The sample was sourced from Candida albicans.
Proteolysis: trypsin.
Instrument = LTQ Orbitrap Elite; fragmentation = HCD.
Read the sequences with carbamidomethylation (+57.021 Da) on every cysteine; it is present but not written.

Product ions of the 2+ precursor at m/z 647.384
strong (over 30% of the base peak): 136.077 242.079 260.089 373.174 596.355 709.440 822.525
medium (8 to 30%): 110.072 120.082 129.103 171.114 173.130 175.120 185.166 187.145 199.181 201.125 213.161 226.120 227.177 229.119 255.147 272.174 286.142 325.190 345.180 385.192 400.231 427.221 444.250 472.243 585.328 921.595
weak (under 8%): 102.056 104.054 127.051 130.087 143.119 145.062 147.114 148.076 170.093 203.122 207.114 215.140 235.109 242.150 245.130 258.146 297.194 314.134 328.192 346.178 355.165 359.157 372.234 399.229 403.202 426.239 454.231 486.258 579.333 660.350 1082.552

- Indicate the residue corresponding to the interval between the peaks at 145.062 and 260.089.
  Peak-to-peak difference 115.027; matches aspartate (D), residue mass 115.027.

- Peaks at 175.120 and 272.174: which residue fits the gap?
  The spacing of 97.054 matches proline (P), whose residue mass is 97.053.

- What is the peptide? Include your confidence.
  1. GSDLVIIPAGVPR: confident

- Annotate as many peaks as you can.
  596.355 (y6); 822.525 (y8); 709.440 (y7); 260.089 (b3); 373.174 (b4); 242.079 (b3-H2O); 921.595 (y9); 345.180 (a4); 472.243 (b5); 185.166 (internal-LV-CO); 213.161 (internal-LV); 175.120 (y1); 444.250 (a5); 272.174 (y2); 255.147 (y2-NH3); 201.125 (internal-DL-CO); 226.120 (internal-PAG); 585.328 (b6); 199.181 (internal-II-CO); 325.190 (internal-PAGV); 227.177 (internal-II); 229.119 (internal-DL); 454.231 (b5-H2O); 127.051 (b2-H2O); 328.192 (internal-DLV); 579.333 (y6-NH3); 355.165 (b4-H2O); 145.062 (b2)

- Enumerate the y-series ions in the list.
  y1, y2, y6, y7, y8 and y9.

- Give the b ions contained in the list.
  b2, b3, b4, b5 and b6.